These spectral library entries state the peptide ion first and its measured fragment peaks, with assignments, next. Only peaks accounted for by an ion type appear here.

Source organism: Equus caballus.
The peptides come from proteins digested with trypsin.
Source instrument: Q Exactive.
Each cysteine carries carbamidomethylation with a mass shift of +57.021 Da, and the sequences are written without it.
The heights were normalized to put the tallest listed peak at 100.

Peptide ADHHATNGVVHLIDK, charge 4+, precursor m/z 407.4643
130.087 ... 81 y1-NH3+ | 147.113 ... 100 y1+
159.076 ... 50 a2+ | 187.071 ... 25 b2+
209.103 ... 11 int HA | 223.155 ... 16 int HL-CO
237.135 ... 16 int VH | 242.150 ... 16 y6+++
244.129 ... 9 y2-H2O+ | 251.150 ... 29 int HL
253.093 ... 16 int DH | 262.140 ... 37 y2+
275.125 ... 13 int HH | 324.130 ... 14 b3+
350.218 ... 15 int VHL | 375.223 ... 17 y3+
433.194 ... 12 a4+ | 461.190 ... 16 b4+
479.260 ... 10 int HLID | 488.308 ... 19 y4+
625.367 ... 13 y5+
Estimated confidence: 99%

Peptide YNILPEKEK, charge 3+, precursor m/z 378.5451
130.087 ... 8 y1-NH3+ | 136.076 ... 100 imm Y
147.113 ... 8 y1+ | 199.108 ... 5 int PE-CO
200.140 ... 35 int NI-CO | 227.103 ... 8 int PE
228.135 ... 11 int NI | 258.145 ... 8 y2-H2O+
261.087 ... 4 b2-NH3+ | 276.156 ... 6 y2+
278.114 ... 14 b2+ | 355.198 ... 8 int PEK
386.240 ... 2 y3-H2O+ | 404.250 ... 9 y3+
484.241 ... 9 int PEKE | 515.284 ... 3 y4-H2O+
533.293 ... 5 y4+ | 630.346 ... 31 y5+
743.430 ... 7 y6+
Estimated confidence: 99%

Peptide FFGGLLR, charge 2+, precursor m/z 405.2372
157.109 ... 8 y1-H2O+ | 158.093 ... 21 y1-NH3+
175.119 ... 100 y1+ | 199.181 ... 10 int LL-CO
227.176 ... 6 int LL | 228.135 ... 26 int GGL
262.119 ... 23 int FGG | 267.149 ... 73 a2+
270.193 ... 8 y2-H2O+ | 271.176 ... 12 y2-NH3+
288.203 ... 20 y2+ | 295.144 ... 9 b2+
375.203 ... 7 int FGGL | 401.287 ... 21 y3+
498.304 ... 32 y5-NH3+ | 515.330 ... 91 y5+
645.371 ... 11 y6-NH3+ | 662.399 ... 51 y6+
Estimated confidence: 98%

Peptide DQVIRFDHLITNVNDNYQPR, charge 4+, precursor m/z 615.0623
136.076 ... 70 imm Y | 158.093 ... 12 y1-NH3+
175.119 ... 56 y1+ | 216.098 ... 12 a2+
227.066 ... 10 b2-NH3+ | 230.077 ... 17 int ND
244.093 ... 36 b2+ | 255.145 ... 34 y2-NH3+
272.172 ... 100 y2+ | 329.182 ... 10 int ITN
343.161 ... 12 b3+ | 383.204 ... 18 y3-NH3+
400.231 ... 37 y3+ | 563.294 ... 55 y4+
660.311 ... 11 y5-NH3+ | 660.856 ... 8 b11-H2O++
677.337 ... 36 y5+ | 775.336 ... 11 y6-NH3+
792.365 ... 25 y6+ | 874.443 ... 37 b7+
889.380 ... 14 y7-NH3+ | 906.406 ... 20 y7+
983.506 ... 8 a8+ | 1011.502 ... 51 b8+
1124.588 ... 21 b9+
Estimated confidence: 99%